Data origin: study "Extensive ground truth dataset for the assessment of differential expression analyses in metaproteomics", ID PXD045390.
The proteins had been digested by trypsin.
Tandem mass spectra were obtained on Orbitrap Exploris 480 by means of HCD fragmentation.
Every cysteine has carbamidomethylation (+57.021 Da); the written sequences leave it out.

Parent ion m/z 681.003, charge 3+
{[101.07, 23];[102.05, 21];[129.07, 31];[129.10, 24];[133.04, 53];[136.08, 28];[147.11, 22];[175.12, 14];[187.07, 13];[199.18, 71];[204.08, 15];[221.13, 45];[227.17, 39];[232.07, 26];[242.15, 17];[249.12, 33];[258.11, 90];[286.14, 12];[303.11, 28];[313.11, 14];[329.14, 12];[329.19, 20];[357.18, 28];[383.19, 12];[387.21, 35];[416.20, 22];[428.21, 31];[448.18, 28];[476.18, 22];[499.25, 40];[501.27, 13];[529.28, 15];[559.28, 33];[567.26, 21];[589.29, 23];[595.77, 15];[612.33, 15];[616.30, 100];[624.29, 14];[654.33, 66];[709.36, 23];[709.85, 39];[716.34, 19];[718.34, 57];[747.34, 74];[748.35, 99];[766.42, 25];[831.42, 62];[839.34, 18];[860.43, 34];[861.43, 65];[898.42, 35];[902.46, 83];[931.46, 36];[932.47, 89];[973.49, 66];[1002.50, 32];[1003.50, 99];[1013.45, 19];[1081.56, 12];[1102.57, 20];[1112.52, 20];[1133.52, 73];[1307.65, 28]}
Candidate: QSGGYIQPESEVGKGTTFR (90%)
Modified residues: none; Calculated monoisotopic mass: 2039.9912 Da; Matched intensity: 14%; Backbone bonds with an ion: 4 of 18; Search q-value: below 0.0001; Residues whose order the peaks leave open: Q1-Q7, P8-E9, S10-V12, G13-F18
Annotation: [(101.07, "a1"), (102.05, "imm(E)"), (136.08, "imm(Y)"), (175.12, "y1"), (313.11, "b4-NH3"), (476.18, "b5-NH3"), (654.33, "y12++"), (709.36, "y13-H2O++"), (709.85, "y13-NH3++"), (716.34, "b7-H2O"), (766.42, "y7"), (1081.56, "y10"), (1307.65, "y12")]